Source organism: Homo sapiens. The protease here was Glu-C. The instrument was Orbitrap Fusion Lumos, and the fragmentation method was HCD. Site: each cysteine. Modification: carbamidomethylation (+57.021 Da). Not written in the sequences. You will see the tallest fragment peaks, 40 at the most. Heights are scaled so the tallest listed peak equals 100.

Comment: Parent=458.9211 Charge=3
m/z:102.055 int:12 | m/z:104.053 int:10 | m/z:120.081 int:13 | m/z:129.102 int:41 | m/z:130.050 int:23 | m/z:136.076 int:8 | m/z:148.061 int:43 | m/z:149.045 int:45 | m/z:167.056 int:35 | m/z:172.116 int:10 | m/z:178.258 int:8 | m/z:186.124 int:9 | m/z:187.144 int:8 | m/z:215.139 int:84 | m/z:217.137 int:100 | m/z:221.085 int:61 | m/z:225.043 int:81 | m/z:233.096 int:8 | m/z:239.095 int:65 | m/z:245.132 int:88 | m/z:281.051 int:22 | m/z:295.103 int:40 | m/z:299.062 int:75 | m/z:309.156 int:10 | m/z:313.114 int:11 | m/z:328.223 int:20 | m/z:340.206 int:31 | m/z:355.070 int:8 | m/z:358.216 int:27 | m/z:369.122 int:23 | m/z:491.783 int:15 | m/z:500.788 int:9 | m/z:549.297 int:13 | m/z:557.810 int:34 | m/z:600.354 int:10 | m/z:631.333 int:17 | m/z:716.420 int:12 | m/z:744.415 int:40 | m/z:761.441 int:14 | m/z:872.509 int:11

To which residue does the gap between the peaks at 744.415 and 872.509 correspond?
The gap amounts to 128.094; the matching residue is lysine (K) at residue mass 128.095.

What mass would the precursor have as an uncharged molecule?
It comes to 1373.741 Da, via (m/z − 1.00728) × 3.

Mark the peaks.
148.061 is y1 | 631.333 is b5 | 744.415 is b6 | 872.509 is b7 | 500.788 is b8^2 | 557.810 is b9^2 | 130.050 is y1-18 | 491.783 is b8-18^2 | 549.297 is b9-17^2 | 186.124 is a2 | 716.420 is a6 | 102.055 is immonium E | 120.081 is immonium F

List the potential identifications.
NVRNFLKQNIE
Est. probability: 99%